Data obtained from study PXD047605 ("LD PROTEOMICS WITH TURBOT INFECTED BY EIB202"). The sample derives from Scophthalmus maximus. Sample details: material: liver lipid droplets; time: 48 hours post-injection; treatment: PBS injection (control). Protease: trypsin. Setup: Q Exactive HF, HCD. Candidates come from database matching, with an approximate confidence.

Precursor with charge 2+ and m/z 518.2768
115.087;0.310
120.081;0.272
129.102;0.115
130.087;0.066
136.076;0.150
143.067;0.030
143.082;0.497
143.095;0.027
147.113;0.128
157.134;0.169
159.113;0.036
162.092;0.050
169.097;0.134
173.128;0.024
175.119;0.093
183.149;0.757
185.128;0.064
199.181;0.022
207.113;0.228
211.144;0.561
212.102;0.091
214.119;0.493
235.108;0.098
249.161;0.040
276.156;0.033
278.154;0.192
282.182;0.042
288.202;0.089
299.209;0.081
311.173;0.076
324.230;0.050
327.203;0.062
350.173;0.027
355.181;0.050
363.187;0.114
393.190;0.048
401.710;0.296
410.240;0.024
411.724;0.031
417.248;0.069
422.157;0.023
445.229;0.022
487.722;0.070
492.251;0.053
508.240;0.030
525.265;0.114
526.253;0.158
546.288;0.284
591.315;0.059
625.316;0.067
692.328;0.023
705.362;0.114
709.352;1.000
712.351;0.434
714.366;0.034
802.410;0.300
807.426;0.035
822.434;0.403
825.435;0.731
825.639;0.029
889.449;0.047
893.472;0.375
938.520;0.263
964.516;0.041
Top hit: AAALYEELR
Confidence: confident, 99%
Monoisotopic mass: 1034.5397 Da
Precursor mass error: -0.6 ppm
Intensity explained: 39%
Ions assigned: y5 at 709.352, b2 at 143.082, b3 at 214.119, y6 at 822.434, y7 at 893.472, a2 at 115.087, y4 at 546.288, imm(Y) at 136.076, y1 at 175.119, y2 at 288.202, a4 at 299.209, y3 at 417.248, b4 at 327.203, y5++ at 355.181, y8 at 964.516, y6++ at 411.724, int YEE at 422.157, y5-NH3 at 692.328